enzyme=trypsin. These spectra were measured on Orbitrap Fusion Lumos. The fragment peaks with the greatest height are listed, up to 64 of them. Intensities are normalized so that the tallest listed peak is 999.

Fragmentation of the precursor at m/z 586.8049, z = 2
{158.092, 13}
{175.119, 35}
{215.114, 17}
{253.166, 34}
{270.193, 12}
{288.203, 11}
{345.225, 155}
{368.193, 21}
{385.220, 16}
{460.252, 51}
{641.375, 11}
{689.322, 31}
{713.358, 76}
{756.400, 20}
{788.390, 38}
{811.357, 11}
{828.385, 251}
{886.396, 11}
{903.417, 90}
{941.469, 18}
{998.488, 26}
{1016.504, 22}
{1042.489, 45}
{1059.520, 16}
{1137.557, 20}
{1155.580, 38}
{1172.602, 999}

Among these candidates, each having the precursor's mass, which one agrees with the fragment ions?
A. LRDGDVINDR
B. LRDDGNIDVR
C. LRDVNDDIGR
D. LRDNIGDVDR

It is C, LRDVNDDIGR.

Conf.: confident
Interpreted peaks: y1-NH3+ (158.092) | y1+ (175.119) | y2-NH3+ (215.114) | b2-NH3+ (253.166) | b2+ (270.193) | y3+ (345.225) | b3-NH3+ (368.193) | b3+ (385.220) | y4+ (460.252) | y6+ (689.322) | b6+ (713.358) | y7+ (788.390) | b7-NH3+ (811.357) | b7+ (828.385) | y8-NH3+ (886.396) | y8+ (903.417) | b8+ (941.469) | b9+ (998.488) | y9-NH3+ (1042.489) | y9+ (1059.520) | precursor+ (1172.602)